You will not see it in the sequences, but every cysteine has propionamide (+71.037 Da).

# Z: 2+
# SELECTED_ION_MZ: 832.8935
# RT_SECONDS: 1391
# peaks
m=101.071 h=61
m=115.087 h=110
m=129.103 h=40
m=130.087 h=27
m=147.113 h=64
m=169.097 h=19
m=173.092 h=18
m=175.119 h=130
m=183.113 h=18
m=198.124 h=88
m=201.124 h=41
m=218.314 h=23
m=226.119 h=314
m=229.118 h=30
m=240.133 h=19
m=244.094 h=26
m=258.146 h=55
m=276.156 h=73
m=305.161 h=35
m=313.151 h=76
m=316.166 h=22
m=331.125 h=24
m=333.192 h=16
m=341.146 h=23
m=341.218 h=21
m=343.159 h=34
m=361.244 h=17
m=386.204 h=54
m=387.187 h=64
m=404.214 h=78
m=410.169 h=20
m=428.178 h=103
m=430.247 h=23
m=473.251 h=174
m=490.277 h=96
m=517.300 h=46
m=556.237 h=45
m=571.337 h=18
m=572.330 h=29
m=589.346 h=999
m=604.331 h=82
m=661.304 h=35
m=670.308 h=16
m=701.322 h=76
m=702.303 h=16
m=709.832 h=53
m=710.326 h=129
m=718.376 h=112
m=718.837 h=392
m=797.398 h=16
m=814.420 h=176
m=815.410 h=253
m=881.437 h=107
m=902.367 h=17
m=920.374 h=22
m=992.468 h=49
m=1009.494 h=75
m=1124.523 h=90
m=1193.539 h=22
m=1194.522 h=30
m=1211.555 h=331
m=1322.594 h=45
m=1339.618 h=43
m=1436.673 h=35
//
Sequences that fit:
  LDPQSDQYNSLQEK 99%
Modified residues: none; Bond coverage: 12 of 13; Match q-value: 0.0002; Precursor neutral mass: 1663.772 Da; Stretches of unproven order: L1-D2
Ions assigned: 101.071 imm. Q, 129.103 y1-H2O+, 130.087 y1-NH3+, 147.113 y1+, 198.124 internal PQ-CO, 201.124 a2+, 226.119 internal PQ, 229.118 b2+, 244.094 internal DQ, 258.146 y2-H2O+, 276.156 y2+, 313.151 internal PQS, 331.125 internal QSD, 341.146 internal DPQ, 386.204 y3-H2O+, 387.187 y3-NH3+, 404.214 y3+, 428.178 internal DPQS, 517.300 y4+, 556.237 internal PQSDQ, 604.331 y5+, 661.304 y11-H2O++, 670.308 y11++, 709.832 y12-H2O++, 710.326 y12-NH3++, 718.376 y6+, 718.837 y12++, 881.437 y7+, 992.468 y8-NH3+, 1009.494 y8+, 1124.523 y9+, 1193.539 y10-H2O+, 1194.522 y10-NH3+, 1211.555 y10+, 1322.594 y11-NH3+, 1339.618 y11+, 1436.673 y12+

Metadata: enzyme=trypsin. Measurements were performed with Q Exactive as the instrument.